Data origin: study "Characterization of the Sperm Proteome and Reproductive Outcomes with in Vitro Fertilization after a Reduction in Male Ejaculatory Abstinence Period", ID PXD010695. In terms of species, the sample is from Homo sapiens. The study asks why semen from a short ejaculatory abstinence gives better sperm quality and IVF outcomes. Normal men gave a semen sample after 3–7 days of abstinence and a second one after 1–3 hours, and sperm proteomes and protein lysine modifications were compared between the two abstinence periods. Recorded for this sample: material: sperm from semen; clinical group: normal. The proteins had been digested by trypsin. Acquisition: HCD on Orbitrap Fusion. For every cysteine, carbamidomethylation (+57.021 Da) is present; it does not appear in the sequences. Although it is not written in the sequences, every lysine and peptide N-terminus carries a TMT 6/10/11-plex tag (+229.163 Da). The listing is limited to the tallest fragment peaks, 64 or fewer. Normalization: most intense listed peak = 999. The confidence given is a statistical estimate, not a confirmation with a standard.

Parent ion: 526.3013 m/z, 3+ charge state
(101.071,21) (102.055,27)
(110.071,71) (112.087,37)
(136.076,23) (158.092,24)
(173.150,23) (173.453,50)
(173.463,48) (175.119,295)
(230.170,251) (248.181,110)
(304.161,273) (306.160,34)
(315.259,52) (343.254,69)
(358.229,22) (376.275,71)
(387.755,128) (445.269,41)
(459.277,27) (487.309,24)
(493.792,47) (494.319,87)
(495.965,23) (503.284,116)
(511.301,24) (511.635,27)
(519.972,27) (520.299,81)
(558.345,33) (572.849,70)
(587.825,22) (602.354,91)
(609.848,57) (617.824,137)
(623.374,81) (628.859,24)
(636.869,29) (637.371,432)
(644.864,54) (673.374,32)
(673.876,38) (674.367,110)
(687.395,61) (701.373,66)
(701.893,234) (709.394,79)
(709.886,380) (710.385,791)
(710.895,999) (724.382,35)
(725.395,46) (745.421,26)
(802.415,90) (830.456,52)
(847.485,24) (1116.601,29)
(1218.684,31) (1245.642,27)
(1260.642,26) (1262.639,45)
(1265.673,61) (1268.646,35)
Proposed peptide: ICVQGKEER, probability 99%
Modified residues: only the fixed ones
Calculated mass: 1575.8809 Da
Explained intensity: 36%
Bond coverage: 7 of 8
Protein: Unconventional myosin-VI (MYO6, Q9UM54)
Fragment ions:
175.119,y1
304.161,y2
847.485,y5
617.824,y8++
343.254,b1
503.284,b2
602.354,b3
572.849,b6++
637.371,b7++
701.893,b8++
158.092,y1-NH3
830.456,y5-NH3
628.859,b7-NH3++
315.259,a1
520.299,p-H2O+++
673.374,GKEE internal
101.071,immonium Q
102.055,immonium E
112.087,immonium R-NH3
230.170,tag ion